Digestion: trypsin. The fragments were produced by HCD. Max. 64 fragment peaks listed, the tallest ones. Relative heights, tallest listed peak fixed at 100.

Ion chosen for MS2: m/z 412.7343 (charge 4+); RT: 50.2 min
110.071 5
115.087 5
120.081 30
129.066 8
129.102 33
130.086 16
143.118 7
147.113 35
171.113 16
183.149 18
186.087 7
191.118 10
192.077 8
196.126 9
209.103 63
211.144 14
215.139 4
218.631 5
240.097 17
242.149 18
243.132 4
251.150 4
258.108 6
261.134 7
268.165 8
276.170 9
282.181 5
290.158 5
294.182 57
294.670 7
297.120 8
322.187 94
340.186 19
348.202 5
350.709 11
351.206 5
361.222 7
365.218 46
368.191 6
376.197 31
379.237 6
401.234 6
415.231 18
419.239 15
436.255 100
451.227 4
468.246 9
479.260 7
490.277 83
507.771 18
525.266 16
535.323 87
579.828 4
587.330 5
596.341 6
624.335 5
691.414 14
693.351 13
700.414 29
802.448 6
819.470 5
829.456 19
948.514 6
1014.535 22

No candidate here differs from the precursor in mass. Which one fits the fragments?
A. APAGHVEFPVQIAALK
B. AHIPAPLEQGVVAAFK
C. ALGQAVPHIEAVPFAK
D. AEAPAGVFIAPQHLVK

B, peptide AHIPAPLEQGVVAAFK. Ion matches (b and y): 1 for A, 23 for B, 3 for C and 2 for D.

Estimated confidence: 0.99
Peak assignments:
immonium H: 110.071
immonium F: 120.081
y1-H2O: 129.102
y1-NH3: 130.086
int. VA-CO: 143.118
y1: 147.113
int. VA: 171.113
int. IP-CO: 183.149
int. QG: 186.087
b2: 209.103
int. IP: 211.144
int. LE-CO: 215.139
y4^2: 218.631
int. EQ-H2O: 240.097
int. VAA: 242.149
int. LE: 243.132
int. HI: 251.150
int. EQ: 258.108
y5^2: 268.165
y2-H2O: 276.170
int. IPA: 282.181
y2: 294.182
b3: 322.187
int. PLE: 340.186
int. HIP: 348.202
b7^2: 350.709
y3: 365.218
int. IPAP: 379.237
b8^2: 415.231
b4: 419.239
y4: 436.255
int. PLEQ: 468.246
b9^2: 479.260
b5: 490.277
b10^2: 507.771
int. PLEQG: 525.266
y5: 535.323
y11^2: 579.828
b6: 587.330
int. PLEQGV: 624.335
y7: 691.414
b7: 700.414
y8-NH3: 802.448
y8: 819.470
b8: 829.456
y9: 948.514
b10: 1014.535